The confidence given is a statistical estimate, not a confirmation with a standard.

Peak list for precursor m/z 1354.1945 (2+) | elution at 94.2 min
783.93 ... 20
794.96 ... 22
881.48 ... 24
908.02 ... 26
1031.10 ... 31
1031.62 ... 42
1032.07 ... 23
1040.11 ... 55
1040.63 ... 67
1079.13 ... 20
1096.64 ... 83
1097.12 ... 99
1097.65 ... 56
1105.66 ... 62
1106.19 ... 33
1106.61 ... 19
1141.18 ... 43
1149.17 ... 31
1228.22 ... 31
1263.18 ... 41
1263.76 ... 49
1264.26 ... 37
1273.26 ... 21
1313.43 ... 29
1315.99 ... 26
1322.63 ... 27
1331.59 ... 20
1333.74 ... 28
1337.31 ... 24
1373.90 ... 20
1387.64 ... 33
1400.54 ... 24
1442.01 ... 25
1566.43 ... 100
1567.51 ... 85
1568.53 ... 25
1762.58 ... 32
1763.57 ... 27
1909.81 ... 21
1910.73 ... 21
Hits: {"(+229.16)-AHNQDLGLAGSC(+57.02)LPVFSTLPFAY": 0.85}
Calculated monoisotopic mass: 2706.3679 Da; Error: +2.4 ppm; From protein: Collagen alpha-4(IV) chain (COL4A4, P53420); Specificity: one end was not made by the enzyme
What each peak is: b5 794.96; b6 908.02; b19²⁺ 1105.66; y10 1141.18; b9 1149.17; b13 1566.43; b13 M+1 1567.51; b15 1762.58; b15 M+1 1763.57; b16 1909.81; b16 M+1 1910.73

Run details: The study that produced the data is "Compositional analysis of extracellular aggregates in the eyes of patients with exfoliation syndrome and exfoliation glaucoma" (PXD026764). The sample was prepared from Homo sapiens. The sample: material: lens capsule; fraction: 40% acetonitrile elution step. Digest: trypsin. Acquired on Orbitrap Fusion with CID. Fragments were measured at unit resolution, so match them within 0.5 m/z.